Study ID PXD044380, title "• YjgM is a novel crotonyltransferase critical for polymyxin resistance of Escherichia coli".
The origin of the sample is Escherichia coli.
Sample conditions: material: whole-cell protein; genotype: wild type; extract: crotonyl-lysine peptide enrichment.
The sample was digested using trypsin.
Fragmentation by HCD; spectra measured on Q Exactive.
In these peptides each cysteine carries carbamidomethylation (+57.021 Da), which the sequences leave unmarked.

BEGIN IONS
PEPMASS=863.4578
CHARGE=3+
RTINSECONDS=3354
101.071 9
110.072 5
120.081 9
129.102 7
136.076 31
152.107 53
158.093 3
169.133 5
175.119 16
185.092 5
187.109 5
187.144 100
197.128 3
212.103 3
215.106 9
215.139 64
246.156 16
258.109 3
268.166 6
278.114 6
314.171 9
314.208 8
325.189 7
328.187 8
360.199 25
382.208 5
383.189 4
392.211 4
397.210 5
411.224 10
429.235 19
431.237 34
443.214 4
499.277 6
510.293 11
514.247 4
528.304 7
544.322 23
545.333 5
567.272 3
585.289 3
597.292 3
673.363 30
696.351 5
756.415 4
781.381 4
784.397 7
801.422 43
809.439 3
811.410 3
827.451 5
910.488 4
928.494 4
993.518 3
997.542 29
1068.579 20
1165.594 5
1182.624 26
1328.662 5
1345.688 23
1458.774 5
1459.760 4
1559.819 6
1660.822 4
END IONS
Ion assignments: 175.119 is y1 | 246.156 is y2 | 360.199 is y3 | 431.237 is y4 | 544.322 is y5 | 673.363 is y6 | 801.422 is y7 | 997.542 is y8 | 499.277 is y8^2 | 1068.579 is y9 | 1182.624 is y10 | 1345.688 is y11 | 1458.774 is y12 | 1559.819 is y13 | 215.139 is b2 | 314.208 is b3 | 429.235 is b4 | 528.304 is b5 | 756.415 is b7 | 827.451 is b8 | 928.494 is b9 | 158.093 is y1-NH3 | 784.397 is y7-NH3 | 392.211 is y7-H2O^2 | 1165.594 is y10-NH3 | 1328.662 is y11-NH3 | 197.128 is b2-H2O | 411.224 is b4-H2O | 510.293 is b5-H2O | 809.439 is b8-H2O | 910.488 is b9-H2O | 187.144 is a2 | 258.109 is internal-QE | 268.166 is internal-AK[Crotonyl] | 278.114 is internal-YN | 314.171 is internal-VDV | 325.189 is internal-K[Crotonyl]Q | 328.187 is internal-IVD | 382.208 is internal-NAK[Crotonyl] | 443.214 is internal-DVLD | 101.071 is Imm-Q | 136.076 is Imm-Y
Peptide: TIVDVLDATTTLYNAK[Crotonyl]QELANAR
Certainty: 0.99
Modified residues: crotonylation on K16; Elemental formula: C113H186N30O39; Calculated monoisotopic mass: 2587.3493 Da; Explained intensity: 81%; Cleavages seen: 20 of 22; Measured neutral mass: 2587.352 Da; Order not fixed by the main ion series: T1-I2, L6-D7